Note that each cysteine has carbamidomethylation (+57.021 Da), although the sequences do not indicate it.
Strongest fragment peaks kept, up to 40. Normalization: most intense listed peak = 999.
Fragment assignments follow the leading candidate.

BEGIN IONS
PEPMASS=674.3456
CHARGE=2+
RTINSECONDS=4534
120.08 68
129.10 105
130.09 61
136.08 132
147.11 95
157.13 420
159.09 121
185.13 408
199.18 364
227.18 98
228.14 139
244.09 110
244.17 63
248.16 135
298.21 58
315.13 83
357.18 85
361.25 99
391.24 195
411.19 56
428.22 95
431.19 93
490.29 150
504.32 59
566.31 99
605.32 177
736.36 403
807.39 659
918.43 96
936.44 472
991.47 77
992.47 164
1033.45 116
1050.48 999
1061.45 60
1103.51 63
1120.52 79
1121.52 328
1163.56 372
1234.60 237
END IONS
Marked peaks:
- 147.11: y1 +K
- 248.16: y2 +T
- 361.25: y3 +L
- 490.29: y4 +E
- 605.32: y5 +D
- 736.36: y6 +M
- 807.39: y7 +A
- 936.44: y8 +E
- 1050.48: y9 +N
- 1163.56: y10 +I
- 1234.60: y11 +A
- 185.13: b2 +IA
- 298.21: b3 +I
- 129.10: y1-H2O
- 130.09: y1-NH3
- 918.43: y8-H2O
- 1033.45: y9-NH3
- 157.13: a2
- 228.14: int. IN
- 244.09: int. NE
- 315.13: int. NEA
- 357.18: int. INE
- 428.22: int. AINE
Peptide: IAINEAMDELTK - almost certain
Molecular formula: C57H98N14O21S
Theoretical neutral mass: 1346.6752 Da
Intensity explained: 72%
Cleavages seen: 11 of 11
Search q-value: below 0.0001
Neutral mass: 1346.677 Da
Order not fixed by the main ion series: none

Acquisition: Taxon: Lathyrus oleraceus. Recorded for this sample: material: chloroplast membrane fraction; extract: sucrose gradient membrane fraction, in-gel tryptic digest. Protein cleavage by trypsin. Instrument used: Orbitrap Eclipse.